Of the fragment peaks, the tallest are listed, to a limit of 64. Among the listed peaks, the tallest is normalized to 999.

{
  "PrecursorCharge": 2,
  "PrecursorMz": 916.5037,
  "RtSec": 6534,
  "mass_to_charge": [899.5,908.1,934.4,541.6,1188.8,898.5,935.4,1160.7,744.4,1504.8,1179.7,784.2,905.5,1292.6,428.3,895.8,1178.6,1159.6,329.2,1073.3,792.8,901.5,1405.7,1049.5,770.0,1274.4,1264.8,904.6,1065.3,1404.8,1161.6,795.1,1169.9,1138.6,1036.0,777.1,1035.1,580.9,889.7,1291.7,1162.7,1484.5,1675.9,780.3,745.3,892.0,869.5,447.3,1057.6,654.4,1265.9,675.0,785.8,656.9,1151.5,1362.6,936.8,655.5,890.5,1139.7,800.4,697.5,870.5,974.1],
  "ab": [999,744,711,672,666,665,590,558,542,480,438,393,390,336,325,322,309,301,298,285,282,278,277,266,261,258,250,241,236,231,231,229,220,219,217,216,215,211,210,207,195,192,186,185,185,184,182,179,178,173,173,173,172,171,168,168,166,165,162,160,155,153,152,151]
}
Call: (tmt)-VVLLEDGTIASGESGR 0.90
Mods: a TMT 6/10/11-plex tag on the N-terminus
Formula: C75[13C]4H135N20[15N]O28
Matched intensity: 23%
Bond coverage: 7 of 15
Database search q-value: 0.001
From protein: FAD-dependent oxidoreductase (PAPYR_1887, A0ABQ8UW21)
Location: 254-269
Protein's organism: Paratrimastix pyriformis
Stretches of unproven order: G7-I9, A10-R16
Annotation: 329.2 -> b1; 428.3 -> b2; 541.6 -> b3; 580.9 -> y12-H2O(2+); 654.4 -> b4; 898.5 -> b6; 934.4 -> y10; 1049.5 -> y11; 1169.9 -> b9; 1178.6 -> y12; 1291.7 -> y13; 1404.8 -> y14

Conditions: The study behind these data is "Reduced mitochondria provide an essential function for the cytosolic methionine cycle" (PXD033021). The sample originates from Paratrimastix pyriformis. Sample details: material: cells; tmt channels: differential centrifugation subcellular fractions (LOPIT). Proteolytic enzyme: trypsin. Peptides were fragmented with CID and the spectra were recorded on Orbitrap Fusion. MS2 resolution: low (0.5 m/z tolerance).